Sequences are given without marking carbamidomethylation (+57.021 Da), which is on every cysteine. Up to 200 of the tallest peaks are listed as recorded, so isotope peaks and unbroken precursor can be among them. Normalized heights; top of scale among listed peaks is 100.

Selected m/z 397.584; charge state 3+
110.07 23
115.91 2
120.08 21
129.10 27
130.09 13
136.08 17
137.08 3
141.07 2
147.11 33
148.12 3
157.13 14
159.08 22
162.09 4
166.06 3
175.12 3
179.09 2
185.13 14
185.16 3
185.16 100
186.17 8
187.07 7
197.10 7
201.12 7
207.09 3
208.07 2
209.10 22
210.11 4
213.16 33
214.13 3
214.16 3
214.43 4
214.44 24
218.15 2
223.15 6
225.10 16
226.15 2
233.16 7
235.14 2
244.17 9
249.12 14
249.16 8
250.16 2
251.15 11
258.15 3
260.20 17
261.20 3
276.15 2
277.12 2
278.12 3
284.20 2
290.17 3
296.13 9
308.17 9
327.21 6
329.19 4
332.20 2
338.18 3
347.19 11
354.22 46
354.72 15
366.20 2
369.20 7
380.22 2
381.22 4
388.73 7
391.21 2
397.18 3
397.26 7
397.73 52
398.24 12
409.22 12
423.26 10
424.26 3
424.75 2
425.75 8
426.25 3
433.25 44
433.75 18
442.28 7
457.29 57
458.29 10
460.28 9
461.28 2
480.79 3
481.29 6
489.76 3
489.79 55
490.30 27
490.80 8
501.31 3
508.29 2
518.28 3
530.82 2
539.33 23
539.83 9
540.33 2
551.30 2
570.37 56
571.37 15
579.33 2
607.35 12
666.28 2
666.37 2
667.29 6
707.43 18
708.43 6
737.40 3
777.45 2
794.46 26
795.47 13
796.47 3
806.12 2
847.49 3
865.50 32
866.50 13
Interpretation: IVIASHLGRPK (confidence 99%)
Mods: none
Molecular formula: C54H95N17O13
Calculated mass: 1189.7295 Da
Backbone bonds with an ion: 9 of 10
Measured neutral mass: 1189.730 Da
Residues the ladder does not order: G8-R9
Peak assignments: 110.07 is Imm-H, 129.10 is y1-H2O, 130.09 is y1-NH3, 141.07 is int. AS-H2O, 147.11 is y1, 148.12 is y1 13C, 157.13 is int. IA-CO, 159.08 is int. AS, 185.13 is int. IA, 185.16 is a2, 186.17 is a2 13C, 197.10 is int. SH-CO, 207.09 is int. SH-H2O, 213.16 is b2, 214.13 is int. GR, 214.16 is b2 13C, 223.15 is int. HL-CO, 225.10 is int. SH, 226.15 is y2-H2O, 244.17 is y2, 251.15 is int. HL, 278.12 is int. ASH-H2O, 284.20 is int. VIA, 296.13 is int. ASH, 308.17 is int. HLG, 327.21 is int. LGR, 338.18 is int. SHL, 354.22 is y6++, 354.72 is y6++ 13C, 388.73 is y7-H2O++, 409.22 is int. IASH, 433.25 is y8++, 433.75 is y8++ 13C, 457.29 is y4, 458.29 is y4 13C, 480.79 is y9-H2O++, 489.79 is y9++, 490.30 is y9++ 13C, 490.80 is y9++ 13C2, 539.33 is y10++, 539.83 is y10++ 13C, 540.33 is y10++ 13C2, 570.37 is y5, 571.37 is y5 13C, 707.43 is y6, 708.43 is y6 13C, 794.46 is y7, 795.47 is y7 13C, 796.47 is y7 13C2, 847.49 is y8-H2O, 865.50 is y8, 866.50 is y8 13C

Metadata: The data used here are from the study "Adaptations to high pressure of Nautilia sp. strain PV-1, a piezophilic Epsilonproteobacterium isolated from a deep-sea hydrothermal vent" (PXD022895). The sample material stems from Nautilia sp. PV-1. Experimental condition: strain: PV-1; material: cells; genome: NZ_CP026530. The protein sample was treated with trypsin for digestion. The instrument in this experiment was Q Exactive HF.